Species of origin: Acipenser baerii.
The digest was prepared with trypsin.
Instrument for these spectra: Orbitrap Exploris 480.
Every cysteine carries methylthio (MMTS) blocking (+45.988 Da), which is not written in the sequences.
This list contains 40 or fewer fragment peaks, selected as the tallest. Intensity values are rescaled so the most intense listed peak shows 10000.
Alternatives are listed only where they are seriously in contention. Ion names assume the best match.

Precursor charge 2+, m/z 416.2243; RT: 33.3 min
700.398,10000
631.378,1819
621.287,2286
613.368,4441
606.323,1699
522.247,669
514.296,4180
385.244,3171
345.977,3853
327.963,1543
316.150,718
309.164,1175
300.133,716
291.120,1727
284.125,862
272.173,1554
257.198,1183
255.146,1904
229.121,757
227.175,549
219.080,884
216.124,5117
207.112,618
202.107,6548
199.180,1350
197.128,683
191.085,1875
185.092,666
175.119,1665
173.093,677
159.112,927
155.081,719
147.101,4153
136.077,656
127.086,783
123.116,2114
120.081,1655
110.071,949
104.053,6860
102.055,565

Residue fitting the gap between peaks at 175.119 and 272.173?
The match is proline (P): gap 97.054, residue mass 97.053.

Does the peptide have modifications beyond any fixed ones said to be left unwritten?
Nope.

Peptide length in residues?
Residues: 7.

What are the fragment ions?
y6	700.398
imm. M	104.053
y5	613.368
y4	514.296
y2-NH3	255.146
a2	191.085
y1	175.119
y2	272.173
b2	219.080
int VE	229.121
int SVE	316.150
imm. E	102.055

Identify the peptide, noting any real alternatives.
MSVELPR
Probability correct: 99%

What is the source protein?
IgGFc-binding protein-like isoform X1 (FCGBP, A0AAD8FV84, Acipenser oxyrinchus), residues 78 to 84.

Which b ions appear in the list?
b2.

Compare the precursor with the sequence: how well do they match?
Computed m/z 416.2233, giving +2.4 ppm error.